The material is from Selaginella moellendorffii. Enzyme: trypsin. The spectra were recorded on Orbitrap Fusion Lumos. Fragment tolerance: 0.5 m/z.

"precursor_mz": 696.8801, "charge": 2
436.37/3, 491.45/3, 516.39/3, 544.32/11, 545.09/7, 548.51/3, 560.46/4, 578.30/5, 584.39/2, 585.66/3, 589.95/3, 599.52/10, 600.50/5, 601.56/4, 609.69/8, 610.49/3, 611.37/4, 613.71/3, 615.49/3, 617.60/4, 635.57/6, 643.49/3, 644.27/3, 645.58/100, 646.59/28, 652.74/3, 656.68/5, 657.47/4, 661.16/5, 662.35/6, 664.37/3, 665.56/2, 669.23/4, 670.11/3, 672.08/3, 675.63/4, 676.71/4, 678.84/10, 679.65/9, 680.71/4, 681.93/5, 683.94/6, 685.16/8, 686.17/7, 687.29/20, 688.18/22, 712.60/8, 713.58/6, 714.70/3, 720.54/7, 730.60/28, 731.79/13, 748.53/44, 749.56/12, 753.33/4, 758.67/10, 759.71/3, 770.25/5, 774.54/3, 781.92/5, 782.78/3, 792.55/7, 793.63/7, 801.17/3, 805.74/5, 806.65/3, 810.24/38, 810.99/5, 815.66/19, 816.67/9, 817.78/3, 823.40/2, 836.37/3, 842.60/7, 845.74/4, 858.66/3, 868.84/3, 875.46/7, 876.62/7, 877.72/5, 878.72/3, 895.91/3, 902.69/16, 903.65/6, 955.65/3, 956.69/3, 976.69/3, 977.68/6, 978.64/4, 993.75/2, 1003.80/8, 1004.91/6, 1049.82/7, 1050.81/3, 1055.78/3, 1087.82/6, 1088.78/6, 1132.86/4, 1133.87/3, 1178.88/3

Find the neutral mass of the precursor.
From (m/z − 1.00728) × 2 we get 1391.746 Da.

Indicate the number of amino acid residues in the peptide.
A total of 12 residues.

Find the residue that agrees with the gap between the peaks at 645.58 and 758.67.
Taking the difference yields 113.09, in agreement with leucine or isoleucine (L/I), residue mass 113.08.

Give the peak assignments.
y4	548.51
y5 +P	645.58
y6 +L	758.67
y7 +G	815.66
y8 +S	902.69
y9 +F	1049.82
b4	491.45
b7 +SGL	748.53
b10 +PPL	1055.78
b5-H2O	560.46
b7-H2O	730.60
parent-H2O(2+)	688.18
y5 iso1	646.59
b7-H2O iso1	731.79
b7 iso1	749.56
y6 iso1	759.71
y7 iso1	816.67
y8 iso1	903.65
y9 iso1	1050.81

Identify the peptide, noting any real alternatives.
- LTEFSGLPPLYR 0.99

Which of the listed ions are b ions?
b4, b7 and b10.